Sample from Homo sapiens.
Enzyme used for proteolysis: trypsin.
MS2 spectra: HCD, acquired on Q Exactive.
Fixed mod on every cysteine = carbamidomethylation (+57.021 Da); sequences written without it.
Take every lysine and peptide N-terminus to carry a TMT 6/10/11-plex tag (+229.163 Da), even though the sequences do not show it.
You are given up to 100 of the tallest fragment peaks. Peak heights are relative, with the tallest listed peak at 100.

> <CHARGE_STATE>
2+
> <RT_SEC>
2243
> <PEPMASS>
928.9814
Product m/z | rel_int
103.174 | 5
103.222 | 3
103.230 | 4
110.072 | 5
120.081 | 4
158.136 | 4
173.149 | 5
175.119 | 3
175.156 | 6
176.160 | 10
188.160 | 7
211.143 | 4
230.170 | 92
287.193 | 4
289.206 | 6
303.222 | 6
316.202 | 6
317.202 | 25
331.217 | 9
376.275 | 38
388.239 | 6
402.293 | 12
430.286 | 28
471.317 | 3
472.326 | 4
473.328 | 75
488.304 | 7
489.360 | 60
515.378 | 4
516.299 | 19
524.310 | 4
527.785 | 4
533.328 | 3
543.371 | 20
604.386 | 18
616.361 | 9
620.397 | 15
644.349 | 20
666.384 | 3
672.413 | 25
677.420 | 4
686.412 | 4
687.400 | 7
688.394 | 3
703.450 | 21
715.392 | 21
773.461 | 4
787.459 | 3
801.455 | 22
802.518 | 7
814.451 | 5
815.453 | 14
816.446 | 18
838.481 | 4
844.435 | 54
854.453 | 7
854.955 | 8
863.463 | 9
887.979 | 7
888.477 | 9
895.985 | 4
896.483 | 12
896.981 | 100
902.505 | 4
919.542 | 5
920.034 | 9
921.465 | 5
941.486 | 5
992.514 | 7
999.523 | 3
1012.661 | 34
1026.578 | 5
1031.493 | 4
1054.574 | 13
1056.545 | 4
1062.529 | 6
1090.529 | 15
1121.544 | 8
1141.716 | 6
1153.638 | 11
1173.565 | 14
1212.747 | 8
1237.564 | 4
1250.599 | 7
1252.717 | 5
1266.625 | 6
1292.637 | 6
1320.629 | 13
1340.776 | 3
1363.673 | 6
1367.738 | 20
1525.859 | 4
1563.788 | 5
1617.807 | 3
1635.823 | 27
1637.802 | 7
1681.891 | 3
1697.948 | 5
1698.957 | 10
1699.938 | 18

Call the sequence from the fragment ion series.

From precursor m/z 928.9814 and charge 2+, the neutral mass comes to 1855.948 Da.

y series, read from the C-terminus, starting from water plus a proton (19.018):
y1 376.275: +357.257 = K(+229.16)
y2 473.328: +97.053 = P
y3 620.397: +147.069 = F
MH+ - last y ion: 1236.56 = an unread stretch

Start at 1.007 (a proton) and follow the b series from the N-terminus:
b1 317.202: +316.195 = S with the terminal +229.16
b2 430.286: +113.084 = L/I
b3 543.371: +113.085 = L/I
b4 672.413: +129.042 = E
b5 801.455: +129.042 = E
b7 1090.529: +289.074 = maybe C(+57.02) + E; order not shown
b8 1237.564: +147.035 = M(+15.99)
(MH+ - H2O) less the final b ion: 601.38 = an unread stretch

The steps fix SLLEE[289.074]M(ox)FPK, where a mass stands for residues that they leave open. L = Leu or Ile.

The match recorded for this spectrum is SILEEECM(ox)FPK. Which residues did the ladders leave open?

Gap 289.074 -> EC(cam) (289.073)
Calculated mass 1855.947 Da; observed 1855.948 Da.

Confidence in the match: almost certain, 98%
Matched peaks: 120.081 immonium F, 230.170 tag ion, 289.206 a1, 317.202 b1, 376.275 y1, 402.293 a2, 430.286 b2, 473.328 y2, 515.378 a3, 543.371 b3, 620.397 y3, 672.413 b4, 773.461 a5, 801.455 b5, 863.463 y5-CH4SO, 896.981 parent-CH4SO(2+), 1062.529 a7, 1090.529 b7, 1121.544 y7-CH4SO, 1173.565 b8-CH4SO, 1237.564 b8, 1250.599 y8-CH4SO, 1320.629 b9-CH4SO, 1363.673 y9-CH4SO